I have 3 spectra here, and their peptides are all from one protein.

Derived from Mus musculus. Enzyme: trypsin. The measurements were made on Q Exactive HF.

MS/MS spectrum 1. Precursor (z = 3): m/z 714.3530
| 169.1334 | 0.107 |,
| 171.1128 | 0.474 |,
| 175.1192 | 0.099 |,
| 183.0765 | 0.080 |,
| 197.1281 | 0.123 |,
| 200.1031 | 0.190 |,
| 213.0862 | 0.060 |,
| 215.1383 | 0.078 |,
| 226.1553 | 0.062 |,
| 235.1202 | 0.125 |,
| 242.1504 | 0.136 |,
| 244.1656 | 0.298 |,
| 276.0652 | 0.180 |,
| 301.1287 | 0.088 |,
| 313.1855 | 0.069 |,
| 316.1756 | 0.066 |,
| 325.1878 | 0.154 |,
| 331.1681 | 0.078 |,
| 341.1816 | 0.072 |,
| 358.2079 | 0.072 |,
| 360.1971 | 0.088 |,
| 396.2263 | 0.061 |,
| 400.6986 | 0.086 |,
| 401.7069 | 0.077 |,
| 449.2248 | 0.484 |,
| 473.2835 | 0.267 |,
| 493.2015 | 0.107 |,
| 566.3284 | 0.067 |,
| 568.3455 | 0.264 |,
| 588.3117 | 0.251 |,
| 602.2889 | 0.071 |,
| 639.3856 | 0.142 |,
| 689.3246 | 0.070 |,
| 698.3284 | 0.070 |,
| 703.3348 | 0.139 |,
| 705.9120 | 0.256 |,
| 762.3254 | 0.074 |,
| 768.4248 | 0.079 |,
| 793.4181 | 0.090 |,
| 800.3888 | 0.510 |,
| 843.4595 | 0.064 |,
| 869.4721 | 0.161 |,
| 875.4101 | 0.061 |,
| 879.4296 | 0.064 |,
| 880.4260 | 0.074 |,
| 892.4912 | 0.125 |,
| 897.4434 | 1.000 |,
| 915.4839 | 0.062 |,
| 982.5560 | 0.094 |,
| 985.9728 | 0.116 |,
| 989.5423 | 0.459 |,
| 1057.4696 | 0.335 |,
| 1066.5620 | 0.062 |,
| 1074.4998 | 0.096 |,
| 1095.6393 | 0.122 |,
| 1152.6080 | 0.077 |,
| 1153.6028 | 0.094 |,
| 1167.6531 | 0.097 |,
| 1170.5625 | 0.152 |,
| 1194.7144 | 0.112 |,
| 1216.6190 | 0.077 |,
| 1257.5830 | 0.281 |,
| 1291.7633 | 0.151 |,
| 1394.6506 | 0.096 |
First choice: AVAQLTYHSLC[+57.0215]PPDDLANR 0.99
Annotated peaks: y1 175.1192 | y3 360.1971 | y4 473.2835 | y5 588.3117 | y6 703.3348 | y7 800.3888 | y7(2+) 400.6986 | y8 897.4434 | y8(2+) 449.2248 | y9 1057.4696 | y10 1170.5625 | y11 1257.5830 | y12 1394.6506 | y17(2+) 985.9728 | b2 171.1128 | b3 242.1504 | y8-18 879.4296 | b6-18 566.3284 | b10-18 1066.5620 | internal LT-18 197.1281 | internal AQ 200.1031 | internal PD 213.0862 | internal LT 215.1383 | internal YH 301.1287 | internal AQL 313.1855

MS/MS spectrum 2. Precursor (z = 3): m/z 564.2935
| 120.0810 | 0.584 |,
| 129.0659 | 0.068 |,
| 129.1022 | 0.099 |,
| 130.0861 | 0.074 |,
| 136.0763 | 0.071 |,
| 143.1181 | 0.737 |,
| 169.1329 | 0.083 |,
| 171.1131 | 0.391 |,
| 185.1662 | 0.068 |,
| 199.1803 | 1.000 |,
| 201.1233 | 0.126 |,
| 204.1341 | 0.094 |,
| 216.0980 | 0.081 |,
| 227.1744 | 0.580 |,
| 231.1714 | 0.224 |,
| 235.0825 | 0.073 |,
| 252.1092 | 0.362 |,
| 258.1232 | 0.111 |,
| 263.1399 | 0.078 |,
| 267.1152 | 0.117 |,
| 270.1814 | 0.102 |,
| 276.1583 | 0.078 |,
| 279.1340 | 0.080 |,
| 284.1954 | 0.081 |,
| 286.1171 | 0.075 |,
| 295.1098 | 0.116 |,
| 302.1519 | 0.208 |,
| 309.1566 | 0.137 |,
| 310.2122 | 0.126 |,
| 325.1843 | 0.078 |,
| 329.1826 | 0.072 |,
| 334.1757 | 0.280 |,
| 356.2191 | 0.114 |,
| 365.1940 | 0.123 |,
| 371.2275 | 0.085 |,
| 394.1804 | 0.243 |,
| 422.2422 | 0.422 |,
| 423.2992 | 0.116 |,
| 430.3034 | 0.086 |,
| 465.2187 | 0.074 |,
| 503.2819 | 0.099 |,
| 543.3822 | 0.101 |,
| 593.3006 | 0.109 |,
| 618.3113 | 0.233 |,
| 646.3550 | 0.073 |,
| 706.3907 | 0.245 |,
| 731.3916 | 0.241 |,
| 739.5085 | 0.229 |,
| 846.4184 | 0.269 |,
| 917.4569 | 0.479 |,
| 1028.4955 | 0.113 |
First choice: AVLSQFQADLDNLEK 0.99
Annotated peaks: y2 276.1583 | y4 503.2819 | y5 618.3113 | y6 731.3916 | y7 846.4184 | y8 917.4569 | b2 171.1131 | b3 284.1954 | b4 371.2275 | b6 646.3550 | y1-18 129.1022 | y1-17 130.0861 | y9-17 1028.4955 | a2 143.1181 | internal LSQ 329.1826 | immonium F 120.0810

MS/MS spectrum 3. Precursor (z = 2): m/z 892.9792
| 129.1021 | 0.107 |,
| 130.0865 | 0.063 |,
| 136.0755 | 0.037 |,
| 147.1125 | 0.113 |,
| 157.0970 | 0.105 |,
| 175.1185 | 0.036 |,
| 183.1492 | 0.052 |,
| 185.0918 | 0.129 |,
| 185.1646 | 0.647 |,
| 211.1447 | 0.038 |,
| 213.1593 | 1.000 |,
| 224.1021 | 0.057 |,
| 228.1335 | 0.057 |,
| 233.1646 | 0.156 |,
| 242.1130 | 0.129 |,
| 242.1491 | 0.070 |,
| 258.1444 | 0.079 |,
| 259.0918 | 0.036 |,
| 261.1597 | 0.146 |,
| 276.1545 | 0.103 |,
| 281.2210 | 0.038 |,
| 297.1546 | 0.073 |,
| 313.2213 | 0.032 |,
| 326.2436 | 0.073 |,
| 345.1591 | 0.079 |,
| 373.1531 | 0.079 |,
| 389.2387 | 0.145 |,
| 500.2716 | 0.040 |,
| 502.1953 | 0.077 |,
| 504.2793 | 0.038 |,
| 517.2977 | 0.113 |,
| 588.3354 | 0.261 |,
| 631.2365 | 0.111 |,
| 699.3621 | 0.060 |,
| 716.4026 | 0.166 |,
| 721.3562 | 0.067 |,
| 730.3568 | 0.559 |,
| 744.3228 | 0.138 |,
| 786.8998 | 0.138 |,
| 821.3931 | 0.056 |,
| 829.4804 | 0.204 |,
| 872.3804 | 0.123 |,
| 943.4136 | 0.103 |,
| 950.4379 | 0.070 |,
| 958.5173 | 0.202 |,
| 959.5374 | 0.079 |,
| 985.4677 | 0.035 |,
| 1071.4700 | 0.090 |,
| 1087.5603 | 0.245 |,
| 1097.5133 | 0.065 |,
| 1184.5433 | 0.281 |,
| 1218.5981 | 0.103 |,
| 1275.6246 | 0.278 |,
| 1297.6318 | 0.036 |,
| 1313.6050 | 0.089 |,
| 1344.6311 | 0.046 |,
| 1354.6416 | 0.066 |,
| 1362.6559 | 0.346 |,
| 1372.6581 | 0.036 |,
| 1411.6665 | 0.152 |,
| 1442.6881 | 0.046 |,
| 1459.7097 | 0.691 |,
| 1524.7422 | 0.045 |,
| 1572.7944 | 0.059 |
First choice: LVLPSGMEELQAQLEK 0.99
Annotated peaks: y1 147.1125 | y2 276.1545 | y3 389.2387 | y4 517.2977 | y5 588.3354 | y7 829.4804 | y8 958.5173 | y9 1087.5603 | y10 1218.5981 | y11 1275.6246 | y12 1362.6559 | y13 1459.7097 | y13(2+) 730.3568 | y14 1572.7944 | y14(2+) 786.8998 | b2 213.1593 | b3 326.2436 | y1-18 129.1021 | y1-17 130.0865 | y2-18 258.1444 | y4-17 500.2716 | y6-17 699.3621 | y13-17 1442.6881 | y13-18(2+) 721.3562 | a2 185.1646 | internal PS-28 157.0970 | internal LP-28 183.1492 | internal PS 185.0918 | internal LP 211.1447 | internal PSG-18 224.1021 | internal PSG 242.1130 | internal LQ 242.1491 | internal EE 259.0918 | internal PSGM 373.1531 | internal PSGME 502.1953 | internal PSGMEE 631.2365
Likely also present: LFIGGLSFETTDESLR (2+), giving y1 175.1185 | b2 261.1597 | y4 504.2793 | y8 950.4379 | y9 1097.5133 | y10 1184.5433 | y11 1297.6318 | y12 1354.6416 | y13 1411.6665

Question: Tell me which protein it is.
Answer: Polyunsaturated fatty acid lipoxygenase ALOX12 (Alox12, P39655).

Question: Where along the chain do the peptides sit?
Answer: LVLPSGMEELQAQLEK (251-266), AVAQLTYHSLCPPDDLANR (432-450), AVLSQFQADLDNLEK (622-636).

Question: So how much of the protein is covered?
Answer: They cover 8% of the protein, 50 of its 663 residues.